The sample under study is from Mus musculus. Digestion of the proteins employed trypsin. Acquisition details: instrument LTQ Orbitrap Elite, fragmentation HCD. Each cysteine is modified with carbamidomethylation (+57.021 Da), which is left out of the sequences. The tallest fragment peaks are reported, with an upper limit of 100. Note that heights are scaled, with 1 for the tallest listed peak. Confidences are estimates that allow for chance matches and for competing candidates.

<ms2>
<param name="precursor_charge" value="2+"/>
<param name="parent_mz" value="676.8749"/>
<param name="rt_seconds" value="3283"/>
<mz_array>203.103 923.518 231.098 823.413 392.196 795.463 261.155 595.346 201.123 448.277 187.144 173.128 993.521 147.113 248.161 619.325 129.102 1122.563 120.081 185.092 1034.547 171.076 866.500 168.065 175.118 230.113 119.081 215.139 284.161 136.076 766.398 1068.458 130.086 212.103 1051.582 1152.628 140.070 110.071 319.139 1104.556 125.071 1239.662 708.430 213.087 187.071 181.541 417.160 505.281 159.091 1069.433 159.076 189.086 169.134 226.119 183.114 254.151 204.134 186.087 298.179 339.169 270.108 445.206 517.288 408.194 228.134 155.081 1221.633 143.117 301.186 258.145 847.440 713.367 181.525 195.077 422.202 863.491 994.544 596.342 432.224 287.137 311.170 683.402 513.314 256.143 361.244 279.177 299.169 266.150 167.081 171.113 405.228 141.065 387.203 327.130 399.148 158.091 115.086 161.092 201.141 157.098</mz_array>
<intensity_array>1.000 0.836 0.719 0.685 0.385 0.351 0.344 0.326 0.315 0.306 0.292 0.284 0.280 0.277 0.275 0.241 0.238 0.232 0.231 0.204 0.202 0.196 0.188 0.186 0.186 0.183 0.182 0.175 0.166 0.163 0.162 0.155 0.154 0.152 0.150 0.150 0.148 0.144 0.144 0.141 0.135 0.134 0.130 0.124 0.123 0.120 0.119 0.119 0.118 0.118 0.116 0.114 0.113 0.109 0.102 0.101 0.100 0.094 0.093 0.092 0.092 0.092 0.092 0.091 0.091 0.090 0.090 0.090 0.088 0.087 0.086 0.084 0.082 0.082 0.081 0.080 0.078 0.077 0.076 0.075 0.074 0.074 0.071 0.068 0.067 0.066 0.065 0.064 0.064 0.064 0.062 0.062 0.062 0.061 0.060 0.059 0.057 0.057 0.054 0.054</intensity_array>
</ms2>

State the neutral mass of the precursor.
1351.735 Da, i.e. (m/z − 1.00728) × 2.

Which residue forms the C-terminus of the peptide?
Residue: lysine (K).

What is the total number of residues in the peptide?
13 residues long.

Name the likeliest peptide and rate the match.
ISTQGASLFSLTK, firm, 99%

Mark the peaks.
| m/z | ion |
|---|---|
| 120.081 | F immonium |
| 129.102 | y1-H2O |
| 130.086 | y1-NH3 |
| 147.113 | y1 |
| 173.128 | a2 |
| 183.114 | b2-H2O |
| 201.123 | b2 |
| 248.161 | y2 |
| 284.161 | b3-H2O |
| 287.137 | int(TQG) |
| 361.244 | y3 |
| 448.277 | y4 |
| 517.288 | y10-H2O²⁺ |
| 595.346 | y5 |
| 708.430 | y6 |
| 795.463 | y7 |
| 866.500 | y8 |
| 923.518 | y9 |
| 1034.547 | y10-NH3 |
| 1051.582 | y10 |
| 1152.628 | y11 |
| 1239.662 | y12 |

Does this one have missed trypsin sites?
The peptide contains none.

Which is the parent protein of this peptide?
Plasminogen (Plg, P20918), residues 26 to 38.

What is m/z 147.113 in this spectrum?
m/z 147.113 corresponds to y1, i.e. the last residue (K), charge 1+.

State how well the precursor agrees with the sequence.
Referenced to the computed m/z of 676.8746, the error is +0.4 ppm.